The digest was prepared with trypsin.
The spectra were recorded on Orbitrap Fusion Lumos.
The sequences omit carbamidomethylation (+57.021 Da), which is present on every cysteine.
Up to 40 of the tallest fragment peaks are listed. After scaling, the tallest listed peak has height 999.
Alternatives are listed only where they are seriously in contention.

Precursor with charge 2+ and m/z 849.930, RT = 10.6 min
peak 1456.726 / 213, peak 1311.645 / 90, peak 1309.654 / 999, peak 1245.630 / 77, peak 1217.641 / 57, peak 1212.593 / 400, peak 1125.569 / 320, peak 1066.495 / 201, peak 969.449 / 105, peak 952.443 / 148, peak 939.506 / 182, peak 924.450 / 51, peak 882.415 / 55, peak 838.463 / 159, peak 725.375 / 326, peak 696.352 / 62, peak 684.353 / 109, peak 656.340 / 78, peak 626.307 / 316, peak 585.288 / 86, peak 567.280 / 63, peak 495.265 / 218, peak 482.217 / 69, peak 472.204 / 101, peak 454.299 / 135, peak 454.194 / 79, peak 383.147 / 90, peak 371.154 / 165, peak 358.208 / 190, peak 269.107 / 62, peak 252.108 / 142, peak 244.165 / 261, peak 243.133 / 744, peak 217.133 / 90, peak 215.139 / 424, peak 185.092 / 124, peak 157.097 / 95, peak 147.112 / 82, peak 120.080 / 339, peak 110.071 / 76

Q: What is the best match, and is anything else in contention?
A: LEFPSGETIVMHNPK 0.99

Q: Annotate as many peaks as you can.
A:
147.112  y1
244.165  y2
358.208  y3
495.265  y4
626.307  y5
725.375  y6
838.463  y7
939.506  y8
1125.569  y10
1212.593  y11
1309.654  y12
1456.726  y13
243.133  b2
215.139  a2
157.097  internal PS-CO
185.092  internal PS
252.108  internal HN
269.107  internal MH
371.154  internal PSGE
383.147  internal MHN
472.204  internal PSGET
482.217  internal VMHN
585.288  internal PSGETI
110.071  immonium H
120.080  immonium F

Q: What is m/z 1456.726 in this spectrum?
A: The identity of the m/z 1456.726 peak is y13: the last 13 residues (FPSGETIVMHNPK), charge 1+.

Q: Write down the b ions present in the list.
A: b2.

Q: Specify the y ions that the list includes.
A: y1, y2, y3, y4, y5, y6, y7, y8, y10, y11, y12 and y13.

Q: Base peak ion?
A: m/z 1309.654: y12, the last 12 residues (PSGETIVMHNPK), charge 1+.